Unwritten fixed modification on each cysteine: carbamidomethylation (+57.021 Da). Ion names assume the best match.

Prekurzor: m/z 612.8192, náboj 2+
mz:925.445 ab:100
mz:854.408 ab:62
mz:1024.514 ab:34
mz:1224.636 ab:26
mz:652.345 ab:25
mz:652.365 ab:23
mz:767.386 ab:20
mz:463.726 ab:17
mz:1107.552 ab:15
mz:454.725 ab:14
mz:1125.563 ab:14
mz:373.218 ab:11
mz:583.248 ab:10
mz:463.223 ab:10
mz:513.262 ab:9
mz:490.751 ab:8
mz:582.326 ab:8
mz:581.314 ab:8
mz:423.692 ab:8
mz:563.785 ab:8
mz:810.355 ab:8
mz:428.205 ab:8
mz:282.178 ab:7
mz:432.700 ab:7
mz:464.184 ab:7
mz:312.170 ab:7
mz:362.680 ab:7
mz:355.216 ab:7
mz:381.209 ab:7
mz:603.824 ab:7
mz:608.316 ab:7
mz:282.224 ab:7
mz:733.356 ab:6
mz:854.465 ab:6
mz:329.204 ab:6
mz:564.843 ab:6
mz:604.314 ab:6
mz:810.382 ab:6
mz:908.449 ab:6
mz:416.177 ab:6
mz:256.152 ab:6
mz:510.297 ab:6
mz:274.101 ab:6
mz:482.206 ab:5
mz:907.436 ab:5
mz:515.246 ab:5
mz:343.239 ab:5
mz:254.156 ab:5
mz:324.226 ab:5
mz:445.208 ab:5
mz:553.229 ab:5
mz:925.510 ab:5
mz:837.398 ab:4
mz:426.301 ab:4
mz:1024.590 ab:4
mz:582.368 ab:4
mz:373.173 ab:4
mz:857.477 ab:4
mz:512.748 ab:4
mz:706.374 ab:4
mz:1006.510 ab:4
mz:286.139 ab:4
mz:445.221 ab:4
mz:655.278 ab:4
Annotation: 925.445 y9, 854.408 y8, 1024.514 y10, 1224.636 p, 652.345 y6, 1107.552 y11-H2O, 1125.563 y11, 373.218 y3, 463.223 y9++, 581.314 y5, 282.178 b3-H2O, 274.101 internal-ASD, 907.436 y9-H2O, 373.173 internal-VASD, 1006.510 y10-H2O
Likeliest peptide: VTVASDAAHTPR (99%)
PTMs: none
Calculated mass: 1223.6258 Da
Share of listed intensity explained: 49%
Bonds covered: 7 of 11
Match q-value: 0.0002
From protein: 2,3-dihydro-2,3-dihydroxybenzoate dehydrogenase (entA, P15047)
Position in protein: 127-138
Species: Escherichia coli
Precursor neutral mass: 1223.624 Da
Specificity: one end was not made by the enzyme
Order not fixed by the main ion series: S5-D6, A8-H9, T10-R12

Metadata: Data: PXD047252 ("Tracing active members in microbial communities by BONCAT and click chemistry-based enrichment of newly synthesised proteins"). The study's record names Saccharomyces cerevisiae and Escherichia coli str. K-12 substr. W3110. Digest: trypsin. Data were collected on Bruker Daltonics timsTOF series.